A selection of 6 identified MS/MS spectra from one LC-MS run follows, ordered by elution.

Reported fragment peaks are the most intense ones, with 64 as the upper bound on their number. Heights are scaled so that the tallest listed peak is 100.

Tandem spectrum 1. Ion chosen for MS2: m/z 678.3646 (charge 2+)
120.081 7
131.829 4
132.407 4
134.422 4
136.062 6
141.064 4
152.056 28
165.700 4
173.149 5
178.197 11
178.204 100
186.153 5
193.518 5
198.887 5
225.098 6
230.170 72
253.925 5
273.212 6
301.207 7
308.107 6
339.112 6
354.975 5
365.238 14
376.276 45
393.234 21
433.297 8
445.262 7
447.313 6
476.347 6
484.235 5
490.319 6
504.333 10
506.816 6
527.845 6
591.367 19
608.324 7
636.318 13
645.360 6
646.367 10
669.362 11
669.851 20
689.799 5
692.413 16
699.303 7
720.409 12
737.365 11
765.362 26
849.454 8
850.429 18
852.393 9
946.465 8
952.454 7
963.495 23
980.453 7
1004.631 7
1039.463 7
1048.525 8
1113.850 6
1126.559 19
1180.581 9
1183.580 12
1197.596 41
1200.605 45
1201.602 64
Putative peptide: [TMT6plex]-YNEESQK[TMT6plex]
Certainty: 99%
Theoretical neutral mass: 1354.7134 Da
Explained intensity: 38%
Species: Mus musculus
Observed mass: 1354.715 Da
Ions assigned: whole tag (230.170) | a1 (365.238) | y1 (376.276) | b1 (393.234) | y2 (504.333) | y3 (591.367) | a3 (608.324) | b3 (636.318) | precursor-H2O²⁺ (669.362) | precursor-NH3²⁺ (669.851) | y4 (720.409) | a4 (737.365) | b4 (765.362) | y5 (849.454) | b5 (852.393) | y6-NH3 (946.465) | a6 (952.454) | y6 (963.495) | b6 (980.453)

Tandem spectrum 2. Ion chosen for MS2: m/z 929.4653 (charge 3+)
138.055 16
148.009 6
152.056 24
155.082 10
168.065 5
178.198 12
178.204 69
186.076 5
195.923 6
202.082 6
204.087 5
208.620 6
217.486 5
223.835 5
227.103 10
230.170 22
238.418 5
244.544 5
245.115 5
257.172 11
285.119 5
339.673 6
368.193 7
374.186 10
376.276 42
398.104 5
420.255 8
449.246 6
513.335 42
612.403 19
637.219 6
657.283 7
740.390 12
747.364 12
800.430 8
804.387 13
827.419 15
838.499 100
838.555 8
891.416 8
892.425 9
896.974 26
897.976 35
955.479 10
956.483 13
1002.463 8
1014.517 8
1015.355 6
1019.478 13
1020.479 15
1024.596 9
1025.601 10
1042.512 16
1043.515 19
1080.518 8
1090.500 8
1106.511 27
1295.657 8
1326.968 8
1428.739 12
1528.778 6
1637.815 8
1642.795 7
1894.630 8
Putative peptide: [TMT6plex]-AM[Oxidation]GGNAGSQSPGVNSSDSVPEVHK[TMT6plex]
Certainty: 90%
Theoretical neutral mass: 2785.3707 Da
Explained intensity: 50%
Species: Mus musculus
Observed mass: 2785.374 Da
Ions assigned: whole tag (230.170) | y2²⁺ (257.172) | int(PGVN) (368.193) | y1 (376.276) | y2 (513.335) | y3 (612.403) | b7-CH4SO (740.390) | b6 (747.364) | b7 (804.387) | b8-CH4SO (827.419) | y5 (838.499) | b8 (891.416) | b8 iso1 (892.425) | b9-CH4SO (955.479) | b9 (1019.478) | b9 iso1 (1020.479) | y7 (1024.596) | y7 iso1 (1025.601) | b10-CH4SO (1042.512) | b10-CH4SO iso1 (1043.515) | b10 (1106.511) | b13-CH4SO (1295.657)

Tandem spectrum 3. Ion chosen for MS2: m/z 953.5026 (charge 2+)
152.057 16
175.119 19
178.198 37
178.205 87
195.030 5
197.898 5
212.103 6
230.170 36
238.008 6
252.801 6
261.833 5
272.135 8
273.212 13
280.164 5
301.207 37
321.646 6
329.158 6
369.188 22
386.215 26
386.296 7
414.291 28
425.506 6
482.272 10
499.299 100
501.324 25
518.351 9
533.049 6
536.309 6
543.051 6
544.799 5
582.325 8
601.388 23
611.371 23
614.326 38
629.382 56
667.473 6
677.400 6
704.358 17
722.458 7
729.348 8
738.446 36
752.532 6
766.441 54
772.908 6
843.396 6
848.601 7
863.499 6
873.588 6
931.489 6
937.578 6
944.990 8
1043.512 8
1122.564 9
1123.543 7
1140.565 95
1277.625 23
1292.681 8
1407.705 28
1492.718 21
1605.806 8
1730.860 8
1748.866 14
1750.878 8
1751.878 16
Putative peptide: [TMT6plex]-ALSQHPTVNDDLPNR
Certainty: 99%
Theoretical neutral mass: 1904.9907 Da
Explained intensity: 71%
Species: Mus musculus
Observed mass: 1904.991 Da
Ions assigned: y1 (175.119) | int(PN) (212.103) | whole tag (230.170) | y2-NH3 (272.135) | a1 (273.212) | b1 (301.207) | y3-NH3 (369.188) | y3 (386.215) | a2 (386.296) | b2 (414.291) | y4-NH3 (482.272) | y4 (499.299) | b3 (501.324) | a4 (601.388) | b4-H2O (611.371) | y5 (614.326) | b4 (629.382) | b11²⁺ (704.358) | y6 (729.348) | a5 (738.446) | b5 (766.441) | y7 (843.396) | b6 (863.499) | precursor-NH3²⁺ (944.990) | y9 (1043.512) | y10-H2O (1122.564) | y10-NH3 (1123.543) | y10 (1140.565) | y11 (1277.625) | b10 (1292.681) | b11 (1407.705) | y13 (1492.718) | y14 (1605.806)

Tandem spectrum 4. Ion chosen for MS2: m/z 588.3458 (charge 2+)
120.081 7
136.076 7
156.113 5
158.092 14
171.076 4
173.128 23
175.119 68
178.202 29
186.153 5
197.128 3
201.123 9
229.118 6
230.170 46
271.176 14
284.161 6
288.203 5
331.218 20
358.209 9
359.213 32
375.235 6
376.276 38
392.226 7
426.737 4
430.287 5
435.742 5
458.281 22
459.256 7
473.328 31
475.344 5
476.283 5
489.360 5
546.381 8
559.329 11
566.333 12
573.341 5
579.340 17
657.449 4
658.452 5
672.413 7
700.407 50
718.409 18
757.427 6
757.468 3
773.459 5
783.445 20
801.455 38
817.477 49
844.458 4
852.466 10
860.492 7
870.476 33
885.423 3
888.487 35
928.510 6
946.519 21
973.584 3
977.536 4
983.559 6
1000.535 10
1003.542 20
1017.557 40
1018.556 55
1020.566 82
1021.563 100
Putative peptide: [TMT6plex]-EVEITSLR
Certainty: 99%
Theoretical neutral mass: 1174.6760 Da
Explained intensity: 51%
Species: Mus musculus
Observed mass: 1174.677 Da
Ions assigned: y1-NH3 (158.092) | int(SL-CO) (173.128) | y1 (175.119) | int(SL) (201.123) | int(VE) (229.118) | whole tag (230.170) | y2-NH3 (271.176) | y2 (288.203) | a1 (331.218) | y3-NH3 (358.209) | b1 (359.213) | y3 (375.235) | a2 (430.287) | b2 (458.281) | y4-NH3 (459.256) | y4 (476.283) | a3 (559.329) | precursor-H2O²⁺ (579.340) | a4 (672.413) | b4 (700.407) | y6 (718.409) | a5 (773.459) | b5-H2O (783.445) | b5 (801.455) | y7 (817.477) | a6 (860.492) | b6-H2O (870.476) | b6 (888.487) | b7-H2O (983.559)

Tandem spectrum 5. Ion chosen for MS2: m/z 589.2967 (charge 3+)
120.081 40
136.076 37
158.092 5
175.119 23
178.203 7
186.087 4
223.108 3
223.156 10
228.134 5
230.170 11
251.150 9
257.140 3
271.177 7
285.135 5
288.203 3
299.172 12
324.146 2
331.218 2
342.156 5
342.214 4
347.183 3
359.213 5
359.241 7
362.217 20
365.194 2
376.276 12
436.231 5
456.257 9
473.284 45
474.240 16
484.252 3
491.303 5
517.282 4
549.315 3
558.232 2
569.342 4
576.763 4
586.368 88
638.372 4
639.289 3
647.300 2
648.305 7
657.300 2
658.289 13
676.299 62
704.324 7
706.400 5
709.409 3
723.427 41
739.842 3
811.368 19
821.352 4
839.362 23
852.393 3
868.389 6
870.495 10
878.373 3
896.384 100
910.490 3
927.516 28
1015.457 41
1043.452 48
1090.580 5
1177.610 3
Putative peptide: [TMT6plex]-EDDSYGFHLNAIR
Certainty: 99%
Theoretical neutral mass: 1764.8634 Da
Explained intensity: 93%
Species: Mus musculus
Observed mass: 1764.868 Da
Ions assigned: immonium F (120.081) | immonium Y (136.076) | y1-NH3 (158.092) | y1 (175.119) | int(NA) (186.087) | int(HL-CO) (223.156) | int(LN) (228.134) | whole tag (230.170) | int(HL) (251.150) | int(FH-CO) (257.140) | y2-NH3 (271.177) | int(FH) (285.135) | y2 (288.203) | int(LNA) (299.172) | a1 (331.218) | int(GFH) (342.156) | y3-NH3 (342.214) | b1 (359.213) | y3 (359.241) | y6²⁺ (362.217) | int(HLN) (365.194) | int(HLNA) (436.231) | y4-NH3 (456.257) | y4 (473.284) | b2 (474.240) | y5-NH3 (569.342) | y5 (586.368) | b9²⁺ (647.300) | a4 (648.305) | b4-H2O (658.289) | b4 (676.299) | b10²⁺ (704.324) | y6-NH3 (706.400) | y6 (723.427) | b11²⁺ (739.842) | a5 (811.368) | b5-H2O (821.352) | b5 (839.362) | a6 (868.389) | y7 (870.495) | b6-H2O (878.373) | b6 (896.384) | y8-NH3 (910.490) | y8 (927.516) | a7 (1015.457) | b7 (1043.452) | y9 (1090.580) | y10 (1177.610)

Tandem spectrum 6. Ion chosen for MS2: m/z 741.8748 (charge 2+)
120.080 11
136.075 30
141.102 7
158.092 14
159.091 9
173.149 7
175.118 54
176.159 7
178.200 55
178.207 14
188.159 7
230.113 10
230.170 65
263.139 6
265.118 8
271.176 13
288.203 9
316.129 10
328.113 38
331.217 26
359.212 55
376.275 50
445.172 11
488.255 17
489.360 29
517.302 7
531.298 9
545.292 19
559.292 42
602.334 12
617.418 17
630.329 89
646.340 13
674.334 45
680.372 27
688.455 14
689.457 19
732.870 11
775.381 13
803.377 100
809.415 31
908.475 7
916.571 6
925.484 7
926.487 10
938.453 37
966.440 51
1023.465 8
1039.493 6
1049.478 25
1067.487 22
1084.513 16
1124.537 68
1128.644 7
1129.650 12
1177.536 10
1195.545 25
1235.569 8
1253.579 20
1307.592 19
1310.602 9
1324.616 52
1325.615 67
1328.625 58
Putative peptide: [TMT6plex]-EWEEYTQIR
Certainty: 99%
Theoretical neutral mass: 1481.7353 Da
Explained intensity: 52%
Species: Mus musculus
Observed mass: 1481.735 Da
Ions assigned: immonium Y (136.075) | y1-NH3 (158.092) | immonium W (159.091) | y1 (175.118) | int(TQ) (230.113) | whole tag (230.170) | int(YT) (265.118) | y2-NH3 (271.176) | y2 (288.203) | int(WE) (316.129) | a1 (331.217) | b1 (359.212) | int(WEE) (445.172) | b2 (545.292) | a3 (646.340) | b3 (674.334) | y5 (680.372) | precursor-H2O²⁺ (732.870) | a4 (775.381) | b4 (803.377) | y6 (809.415) | y7 (938.453) | b5 (966.440) | a6 (1039.493) | b6-H2O (1049.478) | b6 (1067.487) | y8 (1124.537) | b7-H2O (1177.536) | b7 (1195.545)
Likely co-fragmented peptide: [TMT6plex]-EEAAPPTPAPDDLAQLK[TMT6plex]/3 at m/z 741.08, with y1 (376.275) | b2 (488.255) | y2 (489.360) | b3 (559.292) | y3 (617.418) | b4 (630.329) | y4 (688.455) | y6 (916.571) | b7 (925.484) | y8 (1128.644)

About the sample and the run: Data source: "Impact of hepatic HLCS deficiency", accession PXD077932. This sample is of Mus musculus origin. Sample details: run type: fraction series; material: liver; genotype: Hlcs floxed; time: 24 h fasted; tmt mix: eGFP-injected control and iCre-injected Hlcs liver knockout; fraction: 19. The sample was digested using trypsin. Acquisition: HCD on Orbitrap Fusion Lumos.